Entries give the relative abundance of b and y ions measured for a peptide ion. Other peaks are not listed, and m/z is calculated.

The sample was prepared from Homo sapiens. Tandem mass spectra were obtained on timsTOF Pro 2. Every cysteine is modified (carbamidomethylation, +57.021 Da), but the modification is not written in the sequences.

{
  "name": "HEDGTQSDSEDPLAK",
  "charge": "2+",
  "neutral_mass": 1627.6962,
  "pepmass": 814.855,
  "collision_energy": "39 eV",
  "peaks": [[267.109, 91.60, "b2"], [428.287, 63.48, "y4"], [439.157, 72.46, "b4"], [668.263, 40.11, "b6"], [870.322, 100.00, "b8"], [1201.424, 13.77, "b11"]]
}

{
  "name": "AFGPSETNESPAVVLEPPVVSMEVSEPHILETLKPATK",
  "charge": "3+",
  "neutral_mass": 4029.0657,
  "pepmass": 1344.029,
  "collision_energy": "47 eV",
  "peaks": [[416.250, 44.29, "y4"], [589.262, 72.12, "b6"], [690.309, 64.31, "b7"], [1005.532, 100.00, "y18^2"], [1020.427, 50.73, "b10"], [1201.654, 77.15, "y22^2"], [1372.251, 65.72, "y25^2"]]
}

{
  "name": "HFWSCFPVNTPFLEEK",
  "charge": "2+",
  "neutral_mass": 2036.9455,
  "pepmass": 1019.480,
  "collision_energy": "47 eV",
  "peaks": [[285.135, 59.28, "b2"], [405.198, 46.12, "y3"], [471.214, 51.51, "b3"], [518.282, 54.49, "y4"], [558.246, 88.62, "b4"], [718.277, 41.31, "b5"], [762.403, 80.22, "y6"], [863.451, 5.39, "y7"], [865.345, 68.26, "b6"], [1061.466, 100.00, "b8"], [1173.615, 85.64, "y10"], [1175.509, 11.98, "b9"], [1276.557, 40.72, "b10"], [1480.714, 52.10, "y12"]]
}

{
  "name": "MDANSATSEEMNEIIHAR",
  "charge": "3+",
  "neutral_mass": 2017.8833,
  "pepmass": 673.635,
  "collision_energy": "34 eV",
  "peaks": [[318.112, 37.18, "b3"], [383.215, 48.75, "y3"], [432.155, 22.11, "b4"], [496.299, 62.30, "y4"], [556.779, 100.00, "y9^2"], [609.383, 43.21, "y5"], [621.301, 27.64, "y10^2"], [664.817, 32.15, "y11^2"], [715.341, 54.79, "y12^2"], [738.426, 4.52, "y6"], [750.859, 55.27, "y13^2"], [778.304, 11.05, "b8"], [794.375, 53.76, "y14^2"], [851.397, 57.81, "y15^2"], [852.469, 94.97, "y7"], [886.915, 61.82, "y16^2"], [907.346, 36.69, "b9"], [944.429, 54.79, "y17^2"], [983.509, 50.24, "y8"], [1112.552, 24.12, "y9"], [1241.594, 10.05, "y10"], [1328.626, 28.64, "y11"]]
}

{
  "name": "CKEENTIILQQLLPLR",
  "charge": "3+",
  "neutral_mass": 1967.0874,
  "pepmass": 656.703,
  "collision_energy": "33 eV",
  "peaks": [[289.133, 25.07, "b2"], [381.658, 52.64, "b6^2"], [385.256, 43.04, "y3"], [438.200, 37.77, "b7^2"], [498.340, 100.00, "y4"], [551.284, 35.91, "b9^2"], [611.424, 35.91, "y5"], [661.261, 22.60, "b5"], [739.482, 32.81, "y6"], [762.309, 10.22, "b6"], [867.541, 19.51, "y7"], [875.393, 24.77, "b7"], [980.625, 19.51, "y8"], [988.477, 22.91, "b8"], [1093.709, 13.00, "y9"], [1229.620, 31.57, "b10"], [1357.678, 21.36, "b11"]]
}

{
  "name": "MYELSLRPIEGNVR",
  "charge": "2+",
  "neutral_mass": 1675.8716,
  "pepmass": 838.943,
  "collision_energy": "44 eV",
  "peaks": [[295.111, 52.29, "b2"], [388.230, 48.19, "y3"], [424.154, 100.00, "b3"], [445.252, 50.44, "y4"], [537.238, 17.72, "b4"], [624.270, 23.18, "b5"], [784.431, 32.28, "y7"], [893.455, 38.18, "b7"], [1232.634, 20.00, "b10"]]
}

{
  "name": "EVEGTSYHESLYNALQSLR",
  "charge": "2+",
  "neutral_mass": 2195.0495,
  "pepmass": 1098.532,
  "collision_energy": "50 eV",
  "peaks": [[288.203, 67.19, "y2"], [603.262, 83.59, "b6"], [687.415, 91.06, "y6"], [801.458, 83.59, "y7"], [903.384, 100.00, "b8"], [964.521, 57.47, "y8"], [1032.427, 52.98, "b9"], [1232.543, 86.57, "b11"], [1293.680, 53.71, "y11"]]
}

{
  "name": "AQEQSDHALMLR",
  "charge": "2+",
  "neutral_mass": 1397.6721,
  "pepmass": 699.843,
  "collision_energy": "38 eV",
  "peaks": [[175.119, 100.00, "y1"], [532.328, 43.53, "y4"], [544.236, 53.03, "b5"], [603.365, 15.09, "y5"], [659.263, 28.03, "b6"], [740.424, 20.26, "y6"], [796.322, 20.69, "b7"], [855.451, 17.68, "y7"], [867.359, 9.48, "b8"], [942.483, 46.12, "y8"], [980.443, 41.82, "b9"], [1070.541, 41.82, "y9"], [1199.584, 24.13, "y10"]]
}

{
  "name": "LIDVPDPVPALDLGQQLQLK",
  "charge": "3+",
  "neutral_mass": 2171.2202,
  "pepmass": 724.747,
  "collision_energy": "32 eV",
  "peaks": [[342.202, 55.37, "b3"], [388.255, 39.28, "y3"], [441.271, 74.41, "b4"], [501.340, 39.28, "y4"], [538.324, 26.78, "b5"], [629.398, 47.02, "y5"], [653.350, 48.80, "b6"], [662.385, 46.44, "y12^2"], [750.403, 20.24, "b7"], [757.457, 100.00, "y6"], [814.478, 61.91, "y7"], [849.472, 49.41, "b8"], [866.486, 40.48, "y16^2"], [927.562, 35.11, "y8"], [1017.562, 13.70, "b10"], [1042.589, 38.70, "y9"], [1155.673, 31.54, "y10"], [1226.710, 57.13, "y11"], [1245.672, 40.48, "b12"], [1323.763, 32.15, "y12"]]
}